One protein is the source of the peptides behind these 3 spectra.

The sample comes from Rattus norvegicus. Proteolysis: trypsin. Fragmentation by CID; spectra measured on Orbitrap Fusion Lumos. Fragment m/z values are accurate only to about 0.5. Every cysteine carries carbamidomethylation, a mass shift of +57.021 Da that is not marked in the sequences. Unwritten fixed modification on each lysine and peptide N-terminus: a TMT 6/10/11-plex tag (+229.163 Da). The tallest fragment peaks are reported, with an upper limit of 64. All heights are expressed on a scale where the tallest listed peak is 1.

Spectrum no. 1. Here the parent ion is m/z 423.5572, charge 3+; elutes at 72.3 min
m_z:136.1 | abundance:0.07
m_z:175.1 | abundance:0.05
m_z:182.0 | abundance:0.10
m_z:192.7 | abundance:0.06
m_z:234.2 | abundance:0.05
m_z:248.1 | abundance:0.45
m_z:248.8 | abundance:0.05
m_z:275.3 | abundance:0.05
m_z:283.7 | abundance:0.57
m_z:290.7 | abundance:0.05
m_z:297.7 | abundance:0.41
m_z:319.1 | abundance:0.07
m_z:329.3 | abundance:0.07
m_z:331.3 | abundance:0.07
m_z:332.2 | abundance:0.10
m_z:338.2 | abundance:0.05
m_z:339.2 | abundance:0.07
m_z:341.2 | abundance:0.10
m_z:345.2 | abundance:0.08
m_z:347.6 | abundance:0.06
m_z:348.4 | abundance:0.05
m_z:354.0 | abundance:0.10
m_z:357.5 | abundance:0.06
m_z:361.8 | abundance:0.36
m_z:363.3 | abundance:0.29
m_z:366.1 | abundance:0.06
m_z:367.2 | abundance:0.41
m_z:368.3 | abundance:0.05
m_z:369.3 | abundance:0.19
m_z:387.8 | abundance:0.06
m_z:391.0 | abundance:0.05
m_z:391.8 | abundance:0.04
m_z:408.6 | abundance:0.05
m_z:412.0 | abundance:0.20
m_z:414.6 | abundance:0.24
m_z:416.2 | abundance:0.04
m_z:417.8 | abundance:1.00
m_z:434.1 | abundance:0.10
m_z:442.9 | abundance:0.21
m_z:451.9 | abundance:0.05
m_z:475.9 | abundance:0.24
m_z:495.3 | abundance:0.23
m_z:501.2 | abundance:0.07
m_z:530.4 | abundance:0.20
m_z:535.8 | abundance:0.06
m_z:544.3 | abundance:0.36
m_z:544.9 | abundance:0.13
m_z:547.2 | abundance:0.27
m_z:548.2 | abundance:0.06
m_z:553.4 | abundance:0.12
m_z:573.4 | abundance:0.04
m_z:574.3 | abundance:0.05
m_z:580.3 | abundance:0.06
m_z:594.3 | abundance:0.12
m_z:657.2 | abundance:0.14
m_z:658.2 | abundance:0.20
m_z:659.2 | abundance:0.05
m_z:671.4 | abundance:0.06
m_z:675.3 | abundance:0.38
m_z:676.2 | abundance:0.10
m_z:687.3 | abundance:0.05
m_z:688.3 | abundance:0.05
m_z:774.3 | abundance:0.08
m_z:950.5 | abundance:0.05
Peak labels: {"y1": 182.0, "y2": 319.1, "y3": 434.1, "y4": 547.2, "y5": 675.3, "y5(2+)": 338.2, "y6": 774.3, "y6(2+)": 387.8, "y7(2+)": 451.9, "b1": 367.2, "b2": 495.3, "b2(2+)": 248.1, "b3": 594.3, "b3(2+)": 297.7, "b4(2+)": 361.8, "b6": 950.5, "b6(2+)": 475.9, "b7(2+)": 544.3, "b7(3+)": 363.3, "y3-18": 416.2, "y5-18": 657.2, "y5-17": 658.2, "y7-18(2+)": 442.9, "a1": 339.2, "parent-18(3+)": 417.8, "imm Y": 136.1, "b1+i": 368.3, "y4+i": 548.2, "y5-17+i": 659.2, "y5+i": 676.2}
Peptide call: HQVQIDHY (99%)

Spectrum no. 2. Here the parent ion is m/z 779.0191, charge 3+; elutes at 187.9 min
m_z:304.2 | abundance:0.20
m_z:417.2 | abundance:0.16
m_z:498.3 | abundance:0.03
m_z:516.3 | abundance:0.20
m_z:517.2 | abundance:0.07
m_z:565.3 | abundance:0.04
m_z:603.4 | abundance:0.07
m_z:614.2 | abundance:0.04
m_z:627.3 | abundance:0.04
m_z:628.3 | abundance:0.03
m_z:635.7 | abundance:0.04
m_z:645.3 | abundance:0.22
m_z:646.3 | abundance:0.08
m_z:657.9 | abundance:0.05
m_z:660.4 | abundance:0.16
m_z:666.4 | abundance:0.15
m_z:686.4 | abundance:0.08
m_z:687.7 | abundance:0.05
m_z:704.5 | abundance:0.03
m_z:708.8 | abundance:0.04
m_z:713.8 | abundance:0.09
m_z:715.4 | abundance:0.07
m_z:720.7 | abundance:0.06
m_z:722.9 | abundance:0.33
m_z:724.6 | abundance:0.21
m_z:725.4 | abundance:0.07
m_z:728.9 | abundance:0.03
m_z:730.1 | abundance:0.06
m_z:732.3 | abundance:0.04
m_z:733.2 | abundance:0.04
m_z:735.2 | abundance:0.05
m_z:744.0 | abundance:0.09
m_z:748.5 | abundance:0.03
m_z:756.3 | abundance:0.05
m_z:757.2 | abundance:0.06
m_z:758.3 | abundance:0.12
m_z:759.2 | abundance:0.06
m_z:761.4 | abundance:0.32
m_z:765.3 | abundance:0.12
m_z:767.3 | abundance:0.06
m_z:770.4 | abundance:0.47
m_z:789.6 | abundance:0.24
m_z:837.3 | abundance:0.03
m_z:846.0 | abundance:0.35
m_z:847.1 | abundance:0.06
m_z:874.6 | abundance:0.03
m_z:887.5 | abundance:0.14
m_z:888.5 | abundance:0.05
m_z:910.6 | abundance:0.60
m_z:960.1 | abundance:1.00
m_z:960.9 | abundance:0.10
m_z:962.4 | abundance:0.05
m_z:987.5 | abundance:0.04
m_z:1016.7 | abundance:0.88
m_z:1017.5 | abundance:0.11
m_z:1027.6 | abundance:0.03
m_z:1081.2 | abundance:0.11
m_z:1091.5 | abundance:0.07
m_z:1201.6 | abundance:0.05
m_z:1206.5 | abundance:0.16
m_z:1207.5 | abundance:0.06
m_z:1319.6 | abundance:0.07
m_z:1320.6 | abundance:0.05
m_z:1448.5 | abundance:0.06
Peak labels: {"y2": 304.2, "y3": 417.2, "y4": 516.3, "y5": 645.3, "y6": 758.3, "y7": 887.5, "y9(2+)": 565.3, "b4": 732.3, "b6": 962.4, "b7": 1091.5, "b8": 1206.5, "b9": 1319.6, "b9(2+)": 660.4, "b10": 1448.5, "b10(2+)": 724.6, "b11(2+)": 789.6, "b12(2+)": 846.0, "b13(2+)": 910.6, "b14(2+)": 960.1, "b16(2+)": 1081.2, "y4-18": 498.3, "y5-18": 627.3, "b15(2+) or y8": 1016.7, "y4+i": 517.2, "y5+i": 646.3, "y6+i": 759.2, "y7+i": 888.5, "b8+i": 1207.5, "b9+i": 1320.6}
Peptide call: DEEEDDEDLEELEVLER (99%)

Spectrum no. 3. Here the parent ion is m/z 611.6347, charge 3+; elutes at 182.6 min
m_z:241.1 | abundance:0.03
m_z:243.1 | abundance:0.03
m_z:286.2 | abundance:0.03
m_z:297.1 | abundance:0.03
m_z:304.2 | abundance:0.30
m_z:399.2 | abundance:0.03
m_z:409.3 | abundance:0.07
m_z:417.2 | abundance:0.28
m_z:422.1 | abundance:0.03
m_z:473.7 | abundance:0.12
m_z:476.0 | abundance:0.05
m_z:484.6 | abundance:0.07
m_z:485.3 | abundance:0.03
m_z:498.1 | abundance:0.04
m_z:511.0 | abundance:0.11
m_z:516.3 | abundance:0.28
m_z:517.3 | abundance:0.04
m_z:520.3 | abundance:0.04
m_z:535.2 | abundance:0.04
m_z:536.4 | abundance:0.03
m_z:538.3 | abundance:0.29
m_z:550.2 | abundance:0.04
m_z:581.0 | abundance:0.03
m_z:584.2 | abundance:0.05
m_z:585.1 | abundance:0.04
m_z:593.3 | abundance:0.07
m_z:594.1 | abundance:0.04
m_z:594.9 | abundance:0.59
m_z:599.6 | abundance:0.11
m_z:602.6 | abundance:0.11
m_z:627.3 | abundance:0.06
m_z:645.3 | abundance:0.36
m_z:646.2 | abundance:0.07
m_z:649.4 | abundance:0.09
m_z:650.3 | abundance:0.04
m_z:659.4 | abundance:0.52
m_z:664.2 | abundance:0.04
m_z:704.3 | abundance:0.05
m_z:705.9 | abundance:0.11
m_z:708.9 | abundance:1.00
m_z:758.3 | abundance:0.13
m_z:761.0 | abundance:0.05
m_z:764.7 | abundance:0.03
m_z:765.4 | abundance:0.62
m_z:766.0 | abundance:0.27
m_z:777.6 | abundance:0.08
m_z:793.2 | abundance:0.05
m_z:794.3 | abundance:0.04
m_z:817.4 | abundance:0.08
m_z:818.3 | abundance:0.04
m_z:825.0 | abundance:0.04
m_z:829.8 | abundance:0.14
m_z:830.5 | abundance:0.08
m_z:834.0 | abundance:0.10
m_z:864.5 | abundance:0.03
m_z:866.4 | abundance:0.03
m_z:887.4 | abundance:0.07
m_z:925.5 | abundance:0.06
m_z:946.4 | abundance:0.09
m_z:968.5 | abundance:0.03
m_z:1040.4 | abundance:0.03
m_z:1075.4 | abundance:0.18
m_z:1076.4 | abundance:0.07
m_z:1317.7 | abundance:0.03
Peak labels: {"y2": 304.2, "y3": 417.2, "y4": 516.3, "y5": 645.3, "y6": 758.3, "y7": 887.4, "b4": 704.3, "b5": 817.4, "b6": 946.4, "b6(2+)": 473.7, "b7": 1075.4, "b7(2+)": 538.3, "b8(2+)": 594.9, "b9": 1317.7, "b9(2+)": 659.4, "b10(2+)": 708.9, "b11(2+)": 765.4, "b12(2+)": 829.8, "y2-18": 286.2, "y3-18": 399.2, "y5-18": 627.3, "y4+i": 517.3, "y5+i": 646.2, "b5+i": 818.3, "b7+i": 1076.4}
Peptide call: DDEDLEELEVLER (99%)

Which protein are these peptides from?
Reticulon-4 (Rtn4, Q9JK11).

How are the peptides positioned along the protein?
DEEEDDEDLEELEVLER (43-59), DDEDLEELEVLER (47-59), HQVQIDHY (1129-1136).

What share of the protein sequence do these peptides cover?
covered=25; length=1163 residues; coverage=2%